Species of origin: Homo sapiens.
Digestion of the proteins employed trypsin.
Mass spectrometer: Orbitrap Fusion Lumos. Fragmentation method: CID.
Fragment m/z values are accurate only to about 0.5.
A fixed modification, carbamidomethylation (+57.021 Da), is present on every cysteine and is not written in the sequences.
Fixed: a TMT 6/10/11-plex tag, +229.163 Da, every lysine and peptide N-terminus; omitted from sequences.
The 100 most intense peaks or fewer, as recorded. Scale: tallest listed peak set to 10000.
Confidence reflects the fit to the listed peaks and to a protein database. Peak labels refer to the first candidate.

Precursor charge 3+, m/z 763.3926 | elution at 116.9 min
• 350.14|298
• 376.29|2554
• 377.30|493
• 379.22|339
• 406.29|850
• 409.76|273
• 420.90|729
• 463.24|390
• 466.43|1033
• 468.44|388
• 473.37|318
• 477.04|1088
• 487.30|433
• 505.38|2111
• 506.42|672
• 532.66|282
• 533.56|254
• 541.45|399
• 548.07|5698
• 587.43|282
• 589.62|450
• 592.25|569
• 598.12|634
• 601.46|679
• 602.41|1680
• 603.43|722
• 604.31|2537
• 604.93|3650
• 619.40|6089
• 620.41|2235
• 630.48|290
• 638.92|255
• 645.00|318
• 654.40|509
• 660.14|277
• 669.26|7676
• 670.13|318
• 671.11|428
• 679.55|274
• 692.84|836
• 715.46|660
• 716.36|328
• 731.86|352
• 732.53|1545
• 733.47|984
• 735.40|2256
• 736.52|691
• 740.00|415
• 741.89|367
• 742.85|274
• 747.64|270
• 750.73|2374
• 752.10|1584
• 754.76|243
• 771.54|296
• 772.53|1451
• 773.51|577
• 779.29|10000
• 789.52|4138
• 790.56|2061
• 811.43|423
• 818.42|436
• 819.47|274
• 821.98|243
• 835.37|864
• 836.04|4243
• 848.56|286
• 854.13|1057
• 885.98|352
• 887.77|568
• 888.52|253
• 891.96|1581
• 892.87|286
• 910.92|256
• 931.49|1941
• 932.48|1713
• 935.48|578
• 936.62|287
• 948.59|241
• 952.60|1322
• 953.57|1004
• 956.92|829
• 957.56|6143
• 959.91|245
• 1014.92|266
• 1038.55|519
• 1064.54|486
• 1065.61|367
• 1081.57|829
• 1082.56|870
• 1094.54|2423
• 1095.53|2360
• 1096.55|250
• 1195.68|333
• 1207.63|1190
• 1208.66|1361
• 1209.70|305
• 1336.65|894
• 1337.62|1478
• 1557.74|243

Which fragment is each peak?
376.29: y1+ | 505.38: y2+ | 619.40: y3+ | 732.53: y4+ | 789.52: y5+ | 952.60: y6+ | 477.04: y6++ | 1081.57: y7+ | 541.45: y7++ | 598.12: y8++ | 679.55: y9++ | 818.42: b5+ | 931.49: b6+ | 466.43: b6++ | 1094.54: b7+ | 548.07: b7++ | 1207.63: b8+ | 604.31: b8++ | 1336.65: b9+ | 669.26: b9++ | 750.73: b10++ | 779.29: b11++ | 835.37: b12++ | 956.92: b14++ | 487.30: y2-H2O+ | 601.46: y3-H2O+ | 602.41: y3-NH3+ | 715.46: y4-NH3+ | 771.54: y5-H2O+ | 772.53: y5-NH3+ | 1064.54: y7-NH3+ | 377.30: y1+ M+1 | 506.42: y2+ M+1 | 603.43: y3-NH3+ M+1 | 620.41: y3+ M+1 | 716.36: y4-NH3+ M+1 | 773.51: y5-NH3+ M+1 | 790.56: y5+ M+1 | 819.47: b5+ M+1 | 953.57: y6+ M+1 | 1065.61: y7-NH3+ M+1

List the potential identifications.
AENNCLYIEYGINEK (confidence 0.99)

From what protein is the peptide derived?
Sterile alpha motif domain-containing protein 9 (SAMD9, Q5K651), residues 1534 to 1548.

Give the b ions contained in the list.
b5, b6, b7, b8, b9, b10, b11, b12 and b14.

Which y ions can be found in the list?
y1, y2, y3, y4, y5, y6, y7, y8 and y9.